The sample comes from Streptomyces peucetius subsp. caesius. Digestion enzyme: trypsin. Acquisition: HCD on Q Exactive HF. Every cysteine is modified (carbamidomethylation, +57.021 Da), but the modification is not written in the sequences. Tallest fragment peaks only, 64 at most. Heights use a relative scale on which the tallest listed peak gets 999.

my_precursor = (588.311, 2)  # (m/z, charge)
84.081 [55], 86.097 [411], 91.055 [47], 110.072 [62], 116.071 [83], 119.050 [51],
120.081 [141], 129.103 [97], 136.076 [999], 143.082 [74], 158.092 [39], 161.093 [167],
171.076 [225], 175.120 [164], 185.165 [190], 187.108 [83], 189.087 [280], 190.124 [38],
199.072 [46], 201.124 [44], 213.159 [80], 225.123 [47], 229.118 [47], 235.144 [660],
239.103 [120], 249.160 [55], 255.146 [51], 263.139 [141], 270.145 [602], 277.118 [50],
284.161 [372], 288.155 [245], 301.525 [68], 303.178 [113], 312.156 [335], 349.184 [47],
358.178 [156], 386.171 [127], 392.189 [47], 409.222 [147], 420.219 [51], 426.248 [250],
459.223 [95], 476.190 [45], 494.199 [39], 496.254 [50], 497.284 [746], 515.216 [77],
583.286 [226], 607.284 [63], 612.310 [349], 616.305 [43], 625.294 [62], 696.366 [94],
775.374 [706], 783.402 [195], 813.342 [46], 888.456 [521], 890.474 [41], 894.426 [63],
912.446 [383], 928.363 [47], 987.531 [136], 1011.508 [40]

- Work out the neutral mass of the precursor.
  The calculation (m/z − 1.00728) × 2 returns 1174.607 Da.

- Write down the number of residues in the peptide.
  It contains 11 residues.

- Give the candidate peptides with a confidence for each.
  TSVLYDAPGPR
Chance of being right: 0.99

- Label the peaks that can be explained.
  immonium L/I at 86.097 | immonium Y at 136.076 | y_1-NH3+ at 158.092 | a_2+ at 161.093 | b_2-H2O+ at 171.076 | y_1+ at 175.120 | internal VL-CO at 185.165 | internal SV at 187.108 | b_2+ at 189.087 | internal VL at 213.159 | y_2-NH3+ at 255.146 | b_3-H2O+ at 270.145 | b_3+ at 288.155 | y_4-NH3+ at 409.222 | y_4+ at 426.248 | y_5+ at 497.284 | y_6+ at 612.310 | y_7+ at 775.374 | y_8+ at 888.456 | y_9+ at 987.531

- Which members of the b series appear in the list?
  b2 and b3.

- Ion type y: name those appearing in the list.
  y1, y4, y5, y6, y7, y8 and y9.

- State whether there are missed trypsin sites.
  None present.